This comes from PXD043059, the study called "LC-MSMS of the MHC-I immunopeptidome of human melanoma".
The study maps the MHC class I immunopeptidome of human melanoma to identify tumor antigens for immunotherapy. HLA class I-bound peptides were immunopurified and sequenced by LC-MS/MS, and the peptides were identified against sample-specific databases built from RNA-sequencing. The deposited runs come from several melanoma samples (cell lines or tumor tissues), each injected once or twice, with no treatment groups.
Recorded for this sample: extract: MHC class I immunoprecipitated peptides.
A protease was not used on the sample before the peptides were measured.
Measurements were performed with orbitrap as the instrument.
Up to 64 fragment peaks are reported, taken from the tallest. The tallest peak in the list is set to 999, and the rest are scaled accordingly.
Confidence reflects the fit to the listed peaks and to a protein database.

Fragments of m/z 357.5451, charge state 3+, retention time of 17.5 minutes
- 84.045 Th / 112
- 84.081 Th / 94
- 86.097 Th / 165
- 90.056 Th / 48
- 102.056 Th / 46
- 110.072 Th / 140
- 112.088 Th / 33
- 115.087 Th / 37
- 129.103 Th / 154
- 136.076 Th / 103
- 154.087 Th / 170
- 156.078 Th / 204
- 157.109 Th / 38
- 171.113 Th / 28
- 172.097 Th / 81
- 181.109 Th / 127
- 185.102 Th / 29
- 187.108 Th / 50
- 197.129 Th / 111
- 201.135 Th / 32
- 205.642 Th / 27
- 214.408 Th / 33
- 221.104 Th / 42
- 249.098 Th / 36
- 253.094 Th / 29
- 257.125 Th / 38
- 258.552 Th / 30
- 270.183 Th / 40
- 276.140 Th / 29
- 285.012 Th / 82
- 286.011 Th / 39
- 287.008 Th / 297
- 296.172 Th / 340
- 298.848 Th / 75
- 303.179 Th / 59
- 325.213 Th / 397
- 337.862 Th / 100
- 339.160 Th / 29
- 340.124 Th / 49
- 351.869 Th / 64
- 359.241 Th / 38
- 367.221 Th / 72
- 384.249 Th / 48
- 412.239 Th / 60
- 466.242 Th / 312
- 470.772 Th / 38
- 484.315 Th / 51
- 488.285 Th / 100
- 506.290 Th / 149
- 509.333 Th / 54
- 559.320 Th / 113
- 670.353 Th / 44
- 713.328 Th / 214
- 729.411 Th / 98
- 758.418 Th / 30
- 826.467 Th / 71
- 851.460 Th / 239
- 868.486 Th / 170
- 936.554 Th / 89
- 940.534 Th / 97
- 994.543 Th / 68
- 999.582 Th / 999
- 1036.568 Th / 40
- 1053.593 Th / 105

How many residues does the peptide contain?
Its length is 9 residues.

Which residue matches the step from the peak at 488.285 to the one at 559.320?
A difference of 71.035 is observed; it matches alanine (A), residue mass 71.037.

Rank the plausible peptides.
RRAQAERLA 0.99

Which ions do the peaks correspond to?
y1 at 90.06 | y3 at 359.24 | y4 at 488.29 | y5 at 559.32 | y7 at 758.42 | b2^2 at 157.11 | b3 at 384.25 | b7 at 868.49 | y6-NH3 at 670.35 | b3-NH3 at 367.22 | b7-NH3 at 851.46 | parent-NH3^3 at 351.87 | imm(E-H2O) at 84.05 | imm(L/I) at 86.10 | imm(E) at 102.06 | imm(R-NH3) at 112.09

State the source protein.
NADH dehydrogenase [ubiquinone] 1 beta subcomplex subunit 4 (NDUFB4, O95168), residues 30 to 38.